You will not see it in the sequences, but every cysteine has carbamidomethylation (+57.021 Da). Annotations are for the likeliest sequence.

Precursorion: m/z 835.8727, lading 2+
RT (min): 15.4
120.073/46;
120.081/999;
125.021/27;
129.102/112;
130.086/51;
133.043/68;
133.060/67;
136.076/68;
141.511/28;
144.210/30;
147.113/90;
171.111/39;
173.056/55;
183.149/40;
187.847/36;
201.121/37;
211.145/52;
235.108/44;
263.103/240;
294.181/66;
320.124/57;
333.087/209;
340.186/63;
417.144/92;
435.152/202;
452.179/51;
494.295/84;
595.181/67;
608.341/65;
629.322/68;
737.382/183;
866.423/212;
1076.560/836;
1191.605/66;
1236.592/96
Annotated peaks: 147.113 (y1), 294.181 (y2), 494.295 (y4), 608.341 (y5), 737.382 (y6), 866.423 (y7), 1076.560 (y9), 1236.592 (y10), 173.056 (b2), 320.124 (b3), 435.152 (b4), 595.181 (b5), 129.102 (y1-H2O), 130.086 (y1-NH3), 417.144 (b4-H2O), 183.149 (int PL-CO), 201.121 (int SL), 211.145 (int PL), 235.108 (int DF-CO), 263.103 (int DF), 340.186 (int PLE), 120.081 (immonium F), 133.043 (immonium C(cam))
Sequence: GDFDCPLEENSLFK [near certain]
Molecular formula: C73H107N17O26S; Calculated mass: 1669.7294 Da; Error: +0.9 ppm; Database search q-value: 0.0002; Taxon: Helicobacter pylori; Neutral mass: 1669.731 Da; Order taken from the database: G1-D2, P6-L7, S11-L12

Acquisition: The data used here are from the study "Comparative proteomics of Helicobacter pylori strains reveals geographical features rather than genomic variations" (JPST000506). The digesting enzyme was trypsin.